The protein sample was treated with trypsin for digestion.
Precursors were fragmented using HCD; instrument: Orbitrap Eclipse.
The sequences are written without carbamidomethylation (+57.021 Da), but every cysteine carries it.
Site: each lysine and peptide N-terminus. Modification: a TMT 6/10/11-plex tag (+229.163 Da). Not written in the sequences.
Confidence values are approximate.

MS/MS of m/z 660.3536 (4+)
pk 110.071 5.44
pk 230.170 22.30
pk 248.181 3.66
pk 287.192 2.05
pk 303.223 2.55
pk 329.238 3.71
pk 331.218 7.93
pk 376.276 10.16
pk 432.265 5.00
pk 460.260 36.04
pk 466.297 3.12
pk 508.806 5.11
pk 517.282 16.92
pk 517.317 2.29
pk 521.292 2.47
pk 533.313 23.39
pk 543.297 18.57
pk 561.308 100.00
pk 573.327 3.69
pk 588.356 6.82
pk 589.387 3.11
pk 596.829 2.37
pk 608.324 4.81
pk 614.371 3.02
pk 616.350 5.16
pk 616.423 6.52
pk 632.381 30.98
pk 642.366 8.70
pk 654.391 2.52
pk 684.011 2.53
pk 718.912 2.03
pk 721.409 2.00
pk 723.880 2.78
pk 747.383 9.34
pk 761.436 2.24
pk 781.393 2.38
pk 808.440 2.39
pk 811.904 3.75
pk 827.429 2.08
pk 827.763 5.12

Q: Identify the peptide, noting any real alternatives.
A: GAYSLSIRDWDEVRGDNVK
Assignment confidence: almost certain, 99%

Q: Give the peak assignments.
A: y1 = 376.276, y3 = 589.387, y5 = 761.436, y7^2 = 508.806, y8^2 = 573.327, y10^2 = 723.880, y11^2 = 781.393, b1 = 287.192, b3 = 521.292, b4 = 608.324, b5 = 721.409, b6 = 808.440, b9^2 = 596.829, b11^2 = 747.383, b12^2 = 811.904, b16^3 = 684.011, tag ion = 230.170

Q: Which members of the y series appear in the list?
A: y1, y3, y5, y7, y8, y10 and y11.